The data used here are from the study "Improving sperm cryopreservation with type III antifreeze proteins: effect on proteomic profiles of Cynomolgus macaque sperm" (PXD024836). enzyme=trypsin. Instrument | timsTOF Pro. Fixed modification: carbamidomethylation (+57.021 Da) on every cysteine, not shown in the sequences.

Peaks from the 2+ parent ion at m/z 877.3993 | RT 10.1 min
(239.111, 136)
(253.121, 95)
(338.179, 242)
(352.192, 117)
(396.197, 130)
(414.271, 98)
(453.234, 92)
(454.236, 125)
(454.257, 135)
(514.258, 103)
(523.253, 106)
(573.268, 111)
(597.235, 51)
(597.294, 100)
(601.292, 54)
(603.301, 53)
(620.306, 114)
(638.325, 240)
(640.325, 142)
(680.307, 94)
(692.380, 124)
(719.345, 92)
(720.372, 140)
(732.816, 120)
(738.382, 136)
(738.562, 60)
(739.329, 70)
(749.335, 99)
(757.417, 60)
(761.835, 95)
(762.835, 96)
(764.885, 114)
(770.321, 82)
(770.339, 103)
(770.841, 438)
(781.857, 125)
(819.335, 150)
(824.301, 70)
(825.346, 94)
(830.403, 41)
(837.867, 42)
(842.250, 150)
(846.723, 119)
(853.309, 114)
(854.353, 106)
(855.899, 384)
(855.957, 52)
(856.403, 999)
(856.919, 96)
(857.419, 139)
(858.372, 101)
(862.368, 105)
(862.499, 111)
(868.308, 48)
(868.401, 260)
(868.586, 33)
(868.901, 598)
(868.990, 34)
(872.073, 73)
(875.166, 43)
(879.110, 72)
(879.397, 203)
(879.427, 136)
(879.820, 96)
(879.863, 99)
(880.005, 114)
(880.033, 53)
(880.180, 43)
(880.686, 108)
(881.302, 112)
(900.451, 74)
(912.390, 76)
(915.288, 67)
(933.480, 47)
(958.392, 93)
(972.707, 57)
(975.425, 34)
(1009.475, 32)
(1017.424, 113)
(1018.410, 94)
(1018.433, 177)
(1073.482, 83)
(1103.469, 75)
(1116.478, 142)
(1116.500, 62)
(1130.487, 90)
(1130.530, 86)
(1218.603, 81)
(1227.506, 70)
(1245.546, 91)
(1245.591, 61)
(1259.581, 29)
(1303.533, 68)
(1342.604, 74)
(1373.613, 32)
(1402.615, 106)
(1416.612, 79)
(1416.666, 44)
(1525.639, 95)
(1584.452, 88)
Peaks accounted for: y2 = 338.179; y5 = 739.329; y6 = 854.353; y7 = 1017.424; y8 = 1116.500; y11 = 1402.615; y12++ = 770.339; b3 = 352.192; b4 = 453.234; b6 = 638.325; b8 = 900.451; b10 = 1130.530; b12 = 1416.666; y9-NH3 = 1227.506; y12-NH3++ = 761.835; b6-H2O = 620.306; b7-NH3 = 720.372; precursor-H2O++ = 868.401; precursor-NH3++ = 868.901
Peptide: ITHTGQVYDDK(carb)DYR (90%)
Modified residues: carbamylation on K11 | Chemical formula: C75H112N22O27 | Calculated monoisotopic mass: 1752.8067 Da | Precursor mass error: -12.9 ppm | Explained intensity: 24% | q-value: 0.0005 | Precursor neutral mass: 1752.784 Da | Order taken from the database: I1-T2, G5-Q6, K11-D12, Y13-R14